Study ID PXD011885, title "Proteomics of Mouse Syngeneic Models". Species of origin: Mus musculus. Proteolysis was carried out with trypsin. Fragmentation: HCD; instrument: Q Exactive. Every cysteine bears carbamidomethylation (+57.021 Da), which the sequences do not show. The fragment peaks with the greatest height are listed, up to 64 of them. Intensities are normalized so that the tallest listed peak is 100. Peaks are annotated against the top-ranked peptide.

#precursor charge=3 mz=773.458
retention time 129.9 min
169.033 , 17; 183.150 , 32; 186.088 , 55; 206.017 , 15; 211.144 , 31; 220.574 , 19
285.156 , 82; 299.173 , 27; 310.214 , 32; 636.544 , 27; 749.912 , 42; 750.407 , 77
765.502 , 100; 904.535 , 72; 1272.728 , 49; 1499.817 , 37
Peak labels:
* 765.502 = y7
* 1272.728 = y11
* 749.912 = y13²⁺
* 186.088 = b2
* 285.156 = b3
* 183.150 = LP-CO internal
* 211.144 = LP internal
* 310.214 = PLV internal
* 750.407 = y13²⁺ 13C
Top hit: GQVLLPLVPEPCHLPLGPLLR
ID confidence: 90%
Other possibilities: none in contention
Modified residues: only the fixed ones
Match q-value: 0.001
From protein: Polyamine-transporting ATPase 13A2 (Atp13a2, Q9CTG6)
Protein positions: 528-548
Species: Mus musculus
Precursor neutral mass: 2317.352 Da